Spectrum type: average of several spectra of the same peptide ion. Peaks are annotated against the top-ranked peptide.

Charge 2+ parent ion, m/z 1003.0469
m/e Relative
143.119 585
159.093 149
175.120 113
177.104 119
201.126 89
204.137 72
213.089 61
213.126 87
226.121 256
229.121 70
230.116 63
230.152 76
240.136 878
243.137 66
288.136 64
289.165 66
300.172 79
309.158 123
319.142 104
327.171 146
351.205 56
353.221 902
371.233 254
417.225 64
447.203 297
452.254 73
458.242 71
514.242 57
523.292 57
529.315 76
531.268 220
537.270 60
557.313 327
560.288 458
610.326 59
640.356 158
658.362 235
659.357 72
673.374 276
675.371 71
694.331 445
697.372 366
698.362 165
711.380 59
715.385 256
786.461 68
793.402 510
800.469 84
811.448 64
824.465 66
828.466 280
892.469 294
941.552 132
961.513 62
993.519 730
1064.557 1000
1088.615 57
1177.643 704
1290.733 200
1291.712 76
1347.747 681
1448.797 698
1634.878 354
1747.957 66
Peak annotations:
175.12: y1
289.17: y2
417.23: y3
531.27: y4
694.33: y5
793.40: y6
892.47: y7
993.52: y8
1064.56: y9
1177.64: y10
1290.73: y11
1347.75: y12
1448.80: y13
1634.88: y14
1747.96: y15
371.23: b3
557.31: b4
658.36: b5
715.39: b6
828.47: b7
941.55: b8
514.24: y4-NH3
240.14: b2-H2O
353.22: b3-H2O
640.36: b5-H2O
697.37: b6-H2O
143.12: a1
230.15: a2
529.32: a4
800.47: a7
201.13: int SL
288.14: int WT
300.17: int LW
458.24: int LWTG
159.09: W immonium
659.36: b5 M+1
Top candidate: (cam)-LSLWTGLLATVVYNQNR
Certainty: very high, 99%
Chemical formula: C91H145N25O26
From protein: Phenylalanine--tRNA ligase beta subunit (pheT, P07395)
Protein positions: 546-562
Order taken from the database: L1-S2

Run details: The sample comes from Escherichia coli. Fragmentation type: HCD.